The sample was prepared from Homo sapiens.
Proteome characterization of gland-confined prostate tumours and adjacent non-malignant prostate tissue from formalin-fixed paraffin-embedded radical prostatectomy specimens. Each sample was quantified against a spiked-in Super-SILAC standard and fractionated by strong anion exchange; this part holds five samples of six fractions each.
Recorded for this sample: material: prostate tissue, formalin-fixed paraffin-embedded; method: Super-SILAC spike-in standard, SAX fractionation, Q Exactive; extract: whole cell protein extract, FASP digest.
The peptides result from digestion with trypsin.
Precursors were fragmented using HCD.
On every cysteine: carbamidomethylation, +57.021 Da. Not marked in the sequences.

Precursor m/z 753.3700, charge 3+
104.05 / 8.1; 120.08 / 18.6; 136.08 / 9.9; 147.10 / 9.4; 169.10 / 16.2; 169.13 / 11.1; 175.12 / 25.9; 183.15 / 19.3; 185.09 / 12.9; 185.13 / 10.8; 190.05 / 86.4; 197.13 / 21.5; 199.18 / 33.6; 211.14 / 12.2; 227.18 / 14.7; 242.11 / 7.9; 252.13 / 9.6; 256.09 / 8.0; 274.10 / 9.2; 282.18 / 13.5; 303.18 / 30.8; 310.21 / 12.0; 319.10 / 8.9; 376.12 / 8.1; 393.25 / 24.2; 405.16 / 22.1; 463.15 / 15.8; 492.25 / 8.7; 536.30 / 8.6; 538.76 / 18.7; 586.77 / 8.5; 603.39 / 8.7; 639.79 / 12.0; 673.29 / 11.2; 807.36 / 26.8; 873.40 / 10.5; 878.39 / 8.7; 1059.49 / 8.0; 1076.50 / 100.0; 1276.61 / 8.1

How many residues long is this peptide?
It has 20 residues.

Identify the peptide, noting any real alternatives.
{"[+42.0106]-M[+15.9949]EGSPIPVLTVPTAPYEDQR": 0.99}

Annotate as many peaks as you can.
* 175.12 = y1
* 303.18 = y2
* 807.36 = y6
* 878.39 = y7
* 1076.50 = y9
* 538.76 = y9²⁺
* 1276.61 = y11
* 190.05 = b1
* 319.10 = b2
* 376.12 = b3
* 463.15 = b4
* 673.29 = b6
* 169.10 = int AP
* 169.13 = int PV-CO
* 183.15 = int PI-CO
* 185.09 = int SP
* 197.13 = int PV
* 211.14 = int PI
* 242.11 = int GSP
* 256.09 = int EGS-H2O
* 274.10 = int EGS
* 310.21 = int IPV
* 104.05 = Imm-M
* 136.08 = Imm-Y

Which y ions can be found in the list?
y1, y2, y6, y7, y9 and y11.

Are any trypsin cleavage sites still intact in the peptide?
Zero.

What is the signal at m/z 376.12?
m/z 376.12 is identified as b3, representing the first 3 residues (MEG), charge 1+.

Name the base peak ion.
That's y9 at m/z 1076.50, in other words the last 9 residues (PTAPYEDQR), charge 1+.